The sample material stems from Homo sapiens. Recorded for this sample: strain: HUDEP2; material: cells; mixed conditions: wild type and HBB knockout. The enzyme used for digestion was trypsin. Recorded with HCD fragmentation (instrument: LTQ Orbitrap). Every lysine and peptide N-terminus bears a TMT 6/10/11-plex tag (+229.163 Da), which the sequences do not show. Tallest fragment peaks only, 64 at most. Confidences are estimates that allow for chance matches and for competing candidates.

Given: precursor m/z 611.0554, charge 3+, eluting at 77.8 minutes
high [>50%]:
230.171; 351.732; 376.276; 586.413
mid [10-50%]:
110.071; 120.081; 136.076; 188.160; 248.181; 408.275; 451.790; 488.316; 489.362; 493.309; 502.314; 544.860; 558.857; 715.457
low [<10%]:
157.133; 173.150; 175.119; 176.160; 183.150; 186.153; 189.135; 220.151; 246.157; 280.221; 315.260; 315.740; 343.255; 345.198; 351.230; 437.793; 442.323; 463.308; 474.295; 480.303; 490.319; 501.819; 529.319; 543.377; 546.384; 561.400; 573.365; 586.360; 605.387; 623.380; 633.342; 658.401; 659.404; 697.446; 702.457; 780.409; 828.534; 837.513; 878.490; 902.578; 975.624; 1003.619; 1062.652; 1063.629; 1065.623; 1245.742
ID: KDLSTIEPLK
Estimated confidence: weak
Other candidates: KDISTLEPLK - weak
What each peak is for the first candidate: 376.276 y_1; 489.362 y_2; 586.413 y_3; 715.457 y_4; 828.534 y_5; 702.457 b_2; 351.732 b_2^2; 408.275 b_3^2; 902.578 b_4; 451.790 b_4^2; 1003.619 b_5; 502.314 b_5^2; 558.857 b_6^2; 1245.742 b_7; 623.380 b_7^2; 697.446 y_4-18; 493.309 b_5-18^2; 975.624 a_5; 605.387 parent-17^3; 230.171 tag ion